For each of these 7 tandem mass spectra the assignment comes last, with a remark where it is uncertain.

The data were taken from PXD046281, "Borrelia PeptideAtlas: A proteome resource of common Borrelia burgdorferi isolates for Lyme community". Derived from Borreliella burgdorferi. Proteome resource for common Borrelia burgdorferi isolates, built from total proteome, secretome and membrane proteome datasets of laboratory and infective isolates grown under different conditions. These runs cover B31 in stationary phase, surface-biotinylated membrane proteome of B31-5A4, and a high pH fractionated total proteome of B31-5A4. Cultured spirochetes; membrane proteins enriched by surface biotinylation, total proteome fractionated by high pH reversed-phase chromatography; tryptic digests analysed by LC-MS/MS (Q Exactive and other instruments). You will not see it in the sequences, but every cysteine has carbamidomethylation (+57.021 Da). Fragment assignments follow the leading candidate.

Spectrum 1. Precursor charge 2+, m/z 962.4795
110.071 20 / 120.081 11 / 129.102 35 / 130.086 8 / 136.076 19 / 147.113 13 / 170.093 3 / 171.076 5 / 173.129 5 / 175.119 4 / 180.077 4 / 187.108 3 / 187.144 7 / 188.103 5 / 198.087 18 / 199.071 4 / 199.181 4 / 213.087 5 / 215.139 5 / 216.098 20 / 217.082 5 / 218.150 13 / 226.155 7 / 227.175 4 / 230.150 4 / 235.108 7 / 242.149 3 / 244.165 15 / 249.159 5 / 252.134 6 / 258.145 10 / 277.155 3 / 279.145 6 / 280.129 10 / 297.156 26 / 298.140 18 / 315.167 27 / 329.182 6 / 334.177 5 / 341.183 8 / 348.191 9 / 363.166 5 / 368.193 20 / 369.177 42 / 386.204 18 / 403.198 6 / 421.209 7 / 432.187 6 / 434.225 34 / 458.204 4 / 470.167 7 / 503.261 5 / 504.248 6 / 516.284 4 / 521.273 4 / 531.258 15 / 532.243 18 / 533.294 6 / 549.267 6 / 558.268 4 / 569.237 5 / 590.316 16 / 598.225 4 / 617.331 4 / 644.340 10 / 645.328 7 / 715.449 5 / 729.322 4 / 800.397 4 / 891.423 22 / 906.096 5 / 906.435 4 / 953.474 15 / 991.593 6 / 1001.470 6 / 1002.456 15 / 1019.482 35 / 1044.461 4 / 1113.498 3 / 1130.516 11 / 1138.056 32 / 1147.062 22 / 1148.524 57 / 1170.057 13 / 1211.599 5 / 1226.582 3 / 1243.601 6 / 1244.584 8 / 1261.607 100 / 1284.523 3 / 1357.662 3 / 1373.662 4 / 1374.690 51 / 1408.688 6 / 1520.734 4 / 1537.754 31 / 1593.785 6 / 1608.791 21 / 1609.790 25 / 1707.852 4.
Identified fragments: y1 +K 147.11; y2 +A 218.15; y4 +SE 434.23; y5 +V 533.29; y6 +G 590.32; b2 +(-17.03)-QS 199.07; b3 +V 298.14; b4 +A 369.18; b5 +Y 532.24; b6 +I 645.33; y1-H2O 129.10; y1-NH3 130.09; y3-H2O 329.18; y9-NH3 891.42; y10-NH3 1019.48; y11-NH3 1148.52; y12-NH3 1261.61; y13-NH3 1374.69; y14-NH3 1537.75; y15-NH3 1608.79; y16-NH3 1707.85; b3-H2O 280.13; a2 171.08; a4 341.18; a5 504.25; a6 617.33; precursor-NH3++ 953.47; internal SV 187.11; internal IL-CO 199.18; internal SE 217.08; internal IL 227.18; internal AY 235.11; internal YI-CO 249.16; internal SVA 258.15; internal YI 277.16; internal VAY 334.18; internal AYI 348.19; internal SVAY 421.21; imm. F 120.08; imm. Y 136.08; y15-NH3 13C 1609.79
Top hit: (-17.03)-QSVAYILEQNGFGVSEAK with an M+1 precursor - fairly confident, 85% or (-17.03)-QSVAYILEQN(+0.98)GFGVSEAK - doubtful, 5%

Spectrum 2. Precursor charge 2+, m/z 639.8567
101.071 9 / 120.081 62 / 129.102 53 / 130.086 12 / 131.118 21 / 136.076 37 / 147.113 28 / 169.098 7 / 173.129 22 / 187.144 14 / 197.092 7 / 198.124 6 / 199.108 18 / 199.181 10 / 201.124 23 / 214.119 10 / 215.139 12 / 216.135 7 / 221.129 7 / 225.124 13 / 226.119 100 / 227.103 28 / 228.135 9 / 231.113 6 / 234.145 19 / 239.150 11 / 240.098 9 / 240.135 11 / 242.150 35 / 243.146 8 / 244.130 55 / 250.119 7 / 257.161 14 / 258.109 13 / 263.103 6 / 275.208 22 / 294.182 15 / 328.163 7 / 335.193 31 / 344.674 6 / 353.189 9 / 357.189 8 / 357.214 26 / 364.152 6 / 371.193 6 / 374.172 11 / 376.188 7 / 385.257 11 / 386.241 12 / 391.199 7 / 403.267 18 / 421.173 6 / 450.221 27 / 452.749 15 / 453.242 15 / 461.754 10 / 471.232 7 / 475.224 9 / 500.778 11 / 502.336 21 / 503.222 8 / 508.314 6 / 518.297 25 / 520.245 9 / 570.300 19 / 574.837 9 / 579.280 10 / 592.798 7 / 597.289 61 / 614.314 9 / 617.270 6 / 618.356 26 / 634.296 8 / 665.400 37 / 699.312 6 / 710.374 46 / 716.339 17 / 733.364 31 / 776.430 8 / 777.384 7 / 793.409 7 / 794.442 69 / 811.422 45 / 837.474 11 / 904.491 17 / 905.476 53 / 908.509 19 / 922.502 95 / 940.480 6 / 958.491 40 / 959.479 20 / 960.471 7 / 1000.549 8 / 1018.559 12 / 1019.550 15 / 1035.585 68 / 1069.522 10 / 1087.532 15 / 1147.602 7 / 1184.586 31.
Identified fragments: y1 +K 147.11; y2 +K 275.21; y3 +Q 403.27; y4 +V 502.34; y5 +Y 665.40; y6 +E 794.44; y7 +Q 922.50; y7++ 461.75; y8 +L 1035.59; y8++ 518.30; y9++ +L 574.84; y1-H2O 129.10; y1-NH3 130.09; y3-H2O 385.26; y3-NH3 386.24; y6-H2O 776.43; y7-H2O 904.49; y7-NH3 905.48; y7-H2O++ 452.75; y7-NH3++ 453.24; y8-NH3 1018.56; b2-H2O 225.12; a2 215.14; internal LQE-H2O 353.19; internal LQE 371.19; internal YVQ 391.20; internal QEY 421.17; internal QEYV 520.25; imm. Q 101.07; imm. Y 136.08; y8-NH3 13C 1019.55
Top hit: (+42.01)-SLLQEYVQKK with an M+1 precursor - fairly confident, 90%

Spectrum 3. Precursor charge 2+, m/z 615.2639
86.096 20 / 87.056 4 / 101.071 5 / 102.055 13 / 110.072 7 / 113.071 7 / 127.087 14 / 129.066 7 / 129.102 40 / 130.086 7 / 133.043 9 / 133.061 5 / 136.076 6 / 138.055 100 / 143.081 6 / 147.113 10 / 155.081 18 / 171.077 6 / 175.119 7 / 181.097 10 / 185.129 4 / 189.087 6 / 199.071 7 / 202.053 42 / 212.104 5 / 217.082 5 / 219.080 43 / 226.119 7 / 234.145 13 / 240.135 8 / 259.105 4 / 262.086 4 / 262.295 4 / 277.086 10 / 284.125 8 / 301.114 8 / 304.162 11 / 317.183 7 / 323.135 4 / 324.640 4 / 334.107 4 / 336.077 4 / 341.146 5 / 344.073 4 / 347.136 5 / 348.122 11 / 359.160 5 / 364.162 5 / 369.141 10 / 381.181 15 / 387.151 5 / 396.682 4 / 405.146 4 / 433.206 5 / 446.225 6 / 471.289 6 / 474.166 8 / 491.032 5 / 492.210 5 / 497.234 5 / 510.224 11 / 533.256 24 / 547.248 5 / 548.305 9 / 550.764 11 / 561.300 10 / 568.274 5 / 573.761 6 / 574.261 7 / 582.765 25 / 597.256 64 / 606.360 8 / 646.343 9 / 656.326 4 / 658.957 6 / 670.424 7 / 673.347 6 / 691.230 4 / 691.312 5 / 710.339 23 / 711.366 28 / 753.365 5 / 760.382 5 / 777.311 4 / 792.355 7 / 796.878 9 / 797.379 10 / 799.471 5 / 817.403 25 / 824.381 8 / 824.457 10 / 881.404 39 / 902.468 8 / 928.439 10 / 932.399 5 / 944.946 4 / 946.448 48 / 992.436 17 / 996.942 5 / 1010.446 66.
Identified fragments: y1 +K 147.11; y2 +S 234.15; y3 +M(+15.99) 381.18; y4 +E 510.22; y5 +S 597.26; y6 +I 710.34; y7 +N 824.38; y8 +G 881.40; y9 +E 1010.45; b2 +AM(+15.99) 219.08; b3 +E 348.12; b4 +G 405.15; y1-H2O 129.10; y1-NH3 130.09; y3-CH4SO 317.18; y4-CH4SO 446.23; y4-H2O 492.21; y5-CH4SO 533.26; y6-CH4SO 646.34; y7-CH4SO 760.38; y8-CH4SO 817.40; y9-CH4SO 946.45; y9-H2O 992.44; b2-CH4SO 155.08; b3-CH4SO 284.13; b4-CH4SO 341.15; b6-CH4SO 568.27; precursor-CH4SO++ 582.77; internal EGN 301.11; internal M(+15.99)EG 334.11; imm. L/I 86.10; imm. N 87.06; imm. E 102.06
Top hit: AM(+15.99)EGNISEM(+15.99)SK with an M+1 precursor - confident, 99%

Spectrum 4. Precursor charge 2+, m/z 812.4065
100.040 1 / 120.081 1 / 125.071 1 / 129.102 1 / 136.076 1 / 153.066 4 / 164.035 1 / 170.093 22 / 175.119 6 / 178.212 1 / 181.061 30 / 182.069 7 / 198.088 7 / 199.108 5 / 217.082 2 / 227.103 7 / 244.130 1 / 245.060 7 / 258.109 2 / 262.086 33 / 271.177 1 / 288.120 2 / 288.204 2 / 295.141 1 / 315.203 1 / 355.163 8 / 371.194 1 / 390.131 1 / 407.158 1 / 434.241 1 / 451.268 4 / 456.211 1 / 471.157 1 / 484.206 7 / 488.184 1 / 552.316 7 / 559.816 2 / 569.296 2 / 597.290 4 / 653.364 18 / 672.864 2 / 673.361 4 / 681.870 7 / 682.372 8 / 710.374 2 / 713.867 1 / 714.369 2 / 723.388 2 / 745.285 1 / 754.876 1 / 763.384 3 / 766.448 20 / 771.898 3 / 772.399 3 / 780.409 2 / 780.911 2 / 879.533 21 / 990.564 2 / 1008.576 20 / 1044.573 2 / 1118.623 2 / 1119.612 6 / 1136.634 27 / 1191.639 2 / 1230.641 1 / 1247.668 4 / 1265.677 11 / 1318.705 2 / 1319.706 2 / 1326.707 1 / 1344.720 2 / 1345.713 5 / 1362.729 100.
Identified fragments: y1 +R 175.12; y2 +L 288.20; y3 +Y 451.27; y4 +T 552.32; y5 +T 653.36; y6 +L 766.45; y7 +L 879.53; y8 +E 1008.58; y9 +Q 1136.63; y10 +E 1265.68; y11 +P 1362.73; y11++ 681.87; b2 +NM(+15.99) 262.09; b4 +PE 488.18; b6 +QE 745.29; y2-NH3 271.18; y3-NH3 434.24; y8-H2O 990.56; y9-H2O 1118.62; y9-NH3 1119.61; y9-H2O++ 559.82; y10-H2O 1247.67; y11-H2O 1344.72; y11-NH3 1345.71; y11-H2O++ 672.86; y11-NH3++ 673.36; b2-CH4SO 198.09; b2-NH3 245.06; b3-CH4SO 295.14; b4-NH3 471.16; precursor-CH4SO++ 780.41; internal PE-CO 199.11; internal PE 227.10; internal EQ 258.11; internal PEQ 355.16; internal QEL 371.19; internal PEQE 484.21; internal PEQEL 597.29; internal PEQELL 710.37; imm. Y 136.08; y11++ 13C 682.37; precursor-CH4SO++ 13C 780.91
Top hit: NM(+15.99)PEQELLTTYLR - confident, 99%

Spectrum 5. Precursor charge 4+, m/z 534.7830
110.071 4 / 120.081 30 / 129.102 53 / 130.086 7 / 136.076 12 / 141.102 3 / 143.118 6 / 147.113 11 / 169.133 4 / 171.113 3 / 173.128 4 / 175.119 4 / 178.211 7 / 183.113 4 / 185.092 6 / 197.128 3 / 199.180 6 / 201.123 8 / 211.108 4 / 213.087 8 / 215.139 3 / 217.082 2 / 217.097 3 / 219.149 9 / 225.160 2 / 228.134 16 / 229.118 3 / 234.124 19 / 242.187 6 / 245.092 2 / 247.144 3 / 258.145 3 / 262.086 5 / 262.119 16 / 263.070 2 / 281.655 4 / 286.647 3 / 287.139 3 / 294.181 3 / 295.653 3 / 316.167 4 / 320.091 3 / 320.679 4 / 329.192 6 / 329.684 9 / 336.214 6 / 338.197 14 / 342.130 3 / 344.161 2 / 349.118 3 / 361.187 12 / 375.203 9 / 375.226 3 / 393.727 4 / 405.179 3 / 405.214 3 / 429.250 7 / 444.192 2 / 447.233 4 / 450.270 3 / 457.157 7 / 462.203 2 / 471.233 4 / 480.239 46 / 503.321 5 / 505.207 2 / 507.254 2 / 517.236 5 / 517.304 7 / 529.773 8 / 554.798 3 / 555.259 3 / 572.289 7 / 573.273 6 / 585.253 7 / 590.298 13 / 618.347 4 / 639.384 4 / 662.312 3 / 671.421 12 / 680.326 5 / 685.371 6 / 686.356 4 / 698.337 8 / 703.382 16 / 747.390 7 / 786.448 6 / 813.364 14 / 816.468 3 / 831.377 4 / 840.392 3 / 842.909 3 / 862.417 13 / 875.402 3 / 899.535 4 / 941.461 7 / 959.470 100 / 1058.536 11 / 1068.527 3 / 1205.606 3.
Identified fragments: y1 +K 147.11; y3 +LD 375.23; y4 +K 503.32; y5 +D 618.35; y6 +E 747.39; y7 +D 862.42; y8 +P 959.47; y8++ 480.24; y9 +V 1058.54; y9++ 529.77; y10 +F 1205.61; b2 +LK 242.19; b5 +M(+15.99)NS 590.30; b5++ 295.65; b6 +I 703.38; b7 +L 816.47; y1-H2O 129.10; y1-NH3 130.09; y8-H2O 941.46; y8-H2O++ 471.23; b2-NH3 225.16; b5-H2O 572.29; b5-NH3 573.27; b5-H2O++ 286.65; b5-NH3++ 287.14; b6-CH4SO 639.38; b6-H2O 685.37; b6-NH3 686.36; internal VP-CO 169.13; internal SI-CO 173.13; internal SI-H2O 183.11; internal PD-CO 185.09; internal VP 197.13; internal SI 201.12; internal PD 213.09; internal FV-CO 219.15; internal LN 228.13; internal LD 229.12; internal NF-CO 234.12; internal FV 247.14; internal M(+15.99)N 262.09; internal NF 262.12; internal PDE 342.13; internal M(+15.99)NS 349.12; internal NFV 361.19; internal LNF 375.20; internal PDED 457.16; internal M(+15.99)NSI 462.20; internal PDEDK 585.25; internal PDEDKL 698.34; imm. F 120.08
Top hit: LKM(+15.99)NSILNFVPDEDKLDK with an M+1 precursor - fairly confident, 90%

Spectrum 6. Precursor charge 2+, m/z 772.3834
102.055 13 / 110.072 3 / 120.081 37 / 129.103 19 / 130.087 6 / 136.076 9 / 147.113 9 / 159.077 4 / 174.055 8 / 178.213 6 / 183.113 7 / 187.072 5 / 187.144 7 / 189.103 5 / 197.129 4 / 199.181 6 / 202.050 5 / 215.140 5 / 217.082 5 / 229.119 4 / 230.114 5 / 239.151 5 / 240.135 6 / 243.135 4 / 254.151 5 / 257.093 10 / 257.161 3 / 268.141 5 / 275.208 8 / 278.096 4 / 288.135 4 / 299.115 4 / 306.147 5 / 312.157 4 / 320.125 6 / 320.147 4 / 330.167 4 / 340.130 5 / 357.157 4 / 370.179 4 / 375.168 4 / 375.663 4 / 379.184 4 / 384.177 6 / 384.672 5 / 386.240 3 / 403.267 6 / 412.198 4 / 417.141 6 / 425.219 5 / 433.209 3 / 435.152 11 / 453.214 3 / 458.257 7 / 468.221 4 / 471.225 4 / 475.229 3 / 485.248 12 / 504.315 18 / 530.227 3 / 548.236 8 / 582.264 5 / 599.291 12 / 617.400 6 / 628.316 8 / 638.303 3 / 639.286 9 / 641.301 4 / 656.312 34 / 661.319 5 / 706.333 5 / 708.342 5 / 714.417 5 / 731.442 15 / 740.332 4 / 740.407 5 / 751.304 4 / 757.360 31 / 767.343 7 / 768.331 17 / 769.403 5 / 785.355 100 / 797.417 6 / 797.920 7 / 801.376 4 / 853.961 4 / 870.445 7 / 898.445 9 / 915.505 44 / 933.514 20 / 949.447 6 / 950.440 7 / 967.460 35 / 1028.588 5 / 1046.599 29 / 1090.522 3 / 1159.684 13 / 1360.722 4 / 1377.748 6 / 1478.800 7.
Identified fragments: y1 +K 147.11; y2 +K 275.21; y3 +Q 403.27; y4 +T 504.32; y5 +L 617.40; y6 +N 731.44; y7 +W(+15.99) 933.51; y8 +L 1046.60; y9 +I 1159.68; y1-H2O 129.10; y1-NH3 130.09; y3-NH3 386.24; y6-NH3 714.42; y7-H2O 915.51; y7-H2O++ 458.26; y8-H2O 1028.59
Top hit: T(+79.97)W(+15.99)ILW(+15.99)NLTQKK with an M+1 precursor - fairly confident, 90%

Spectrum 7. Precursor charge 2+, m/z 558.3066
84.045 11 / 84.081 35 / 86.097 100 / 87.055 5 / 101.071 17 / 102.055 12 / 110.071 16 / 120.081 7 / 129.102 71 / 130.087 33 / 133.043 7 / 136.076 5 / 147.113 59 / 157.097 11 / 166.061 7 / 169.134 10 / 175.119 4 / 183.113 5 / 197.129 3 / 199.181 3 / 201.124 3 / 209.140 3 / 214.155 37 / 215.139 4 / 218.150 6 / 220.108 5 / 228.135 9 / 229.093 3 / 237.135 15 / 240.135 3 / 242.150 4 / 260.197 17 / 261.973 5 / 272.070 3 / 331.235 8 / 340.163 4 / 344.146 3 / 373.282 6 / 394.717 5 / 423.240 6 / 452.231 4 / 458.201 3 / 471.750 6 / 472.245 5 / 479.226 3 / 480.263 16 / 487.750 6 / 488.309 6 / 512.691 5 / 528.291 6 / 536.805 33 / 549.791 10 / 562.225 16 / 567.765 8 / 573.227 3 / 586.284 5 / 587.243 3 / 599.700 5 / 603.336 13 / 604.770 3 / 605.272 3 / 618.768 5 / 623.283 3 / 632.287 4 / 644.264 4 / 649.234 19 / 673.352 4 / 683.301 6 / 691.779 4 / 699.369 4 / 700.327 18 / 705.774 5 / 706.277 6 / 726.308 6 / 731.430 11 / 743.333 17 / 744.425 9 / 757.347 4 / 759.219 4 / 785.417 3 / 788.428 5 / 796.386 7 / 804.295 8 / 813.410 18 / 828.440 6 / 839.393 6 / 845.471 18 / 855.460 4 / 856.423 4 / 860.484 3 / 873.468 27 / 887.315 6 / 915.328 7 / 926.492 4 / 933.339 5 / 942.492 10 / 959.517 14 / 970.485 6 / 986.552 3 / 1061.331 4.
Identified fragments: y1 +K 147.11; y2 +I 260.20; y3 +I 373.28; y4 +D 488.31; y5 +D 603.34; y6 +K 731.43; y7 +N 845.47; y7++ 423.24; y8 +N 959.52; y8++ 480.26; y1-H2O 129.10; y1-NH3 130.09; y7-NH3 828.44; y8-NH3 942.49; y8-NH3++ 471.75; a2 242.15; internal DDI 344.15; internal KDDI 472.25; imm. K-NH3 84.08; imm. L/I 86.10; imm. N 87.06
Top hit: (+42.01)-LNNKDDIIK with an M+1 precursor - leaning, 80% or (+42.01)-LN(+0.98)NKDDIIK - doubtful, 5%